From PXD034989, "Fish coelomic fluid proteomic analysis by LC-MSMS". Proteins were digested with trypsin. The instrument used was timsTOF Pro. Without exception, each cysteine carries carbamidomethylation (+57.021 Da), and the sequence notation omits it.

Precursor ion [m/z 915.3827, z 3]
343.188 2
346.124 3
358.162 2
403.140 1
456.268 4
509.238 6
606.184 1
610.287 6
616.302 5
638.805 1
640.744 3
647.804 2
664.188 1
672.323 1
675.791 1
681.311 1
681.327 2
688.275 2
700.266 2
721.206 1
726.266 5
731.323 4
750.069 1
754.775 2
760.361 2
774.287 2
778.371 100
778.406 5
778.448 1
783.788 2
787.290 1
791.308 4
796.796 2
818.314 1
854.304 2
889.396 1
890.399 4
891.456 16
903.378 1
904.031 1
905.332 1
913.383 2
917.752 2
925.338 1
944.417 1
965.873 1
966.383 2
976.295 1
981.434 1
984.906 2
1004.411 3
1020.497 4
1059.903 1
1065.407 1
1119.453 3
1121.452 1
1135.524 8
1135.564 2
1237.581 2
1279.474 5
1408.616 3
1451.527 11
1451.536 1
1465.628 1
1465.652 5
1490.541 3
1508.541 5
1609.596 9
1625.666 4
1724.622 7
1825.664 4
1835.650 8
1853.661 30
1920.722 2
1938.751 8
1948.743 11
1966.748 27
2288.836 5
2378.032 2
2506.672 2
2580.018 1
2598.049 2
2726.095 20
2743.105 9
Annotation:
| m/z | ion |
|---|---|
| 509.238 | y4 |
| 610.287 | y5 |
| 681.327 | y6 |
| 778.371 | y7 |
| 891.456 | y8 |
| 1020.497 | y9 |
| 1135.524 | y10 |
| 1408.616 | y13 |
| 1465.652 | y14 |
| 1625.666 | y15 |
| 2288.836 | y21 |
| 343.188 | b2 |
| 456.268 | b3 |
| 616.302 | b4 |
| 731.323 | b5 |
| 889.396 | b7 |
| 1004.411 | b8 |
| 1119.453 | b9 |
| 1279.474 | b10 |
| 1451.536 | b12 |
| 726.266 | b12++ |
| 1508.541 | b13 |
| 754.775 | b13++ |
| 1609.596 | b14 |
| 1724.622 | b15 |
| 1853.661 | b16 |
| 1966.748 | b17 |
| 2598.049 | b23 |
| 760.361 | y7-H2O |
| 1938.751 | y18-H2O |
| 1490.541 | b13-H2O |
| 796.796 | b14-NH3++ |
| 854.304 | b15-NH3++ |
| 1835.650 | b16-H2O |
| 1948.743 | b17-H2O |
| 2580.018 | b23-H2O |
| 1825.664 | a16 |
| 346.124 | int(TDE) |
| 358.162 | int(DEL) |
Best candidate: RWICDGTDDCGDGTDELPATCTTK
Reliability: 99%
Mods: only the fixed ones; Molecular formula: C109H170N32O45S3; Error: +3.7 ppm; Explained intensity: 74%; Cleavages seen: 19 of 23; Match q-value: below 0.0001; Observed mass: 2743.126 Da; Order not shown by the fragments: R1-W2, G6-T7, C21-T23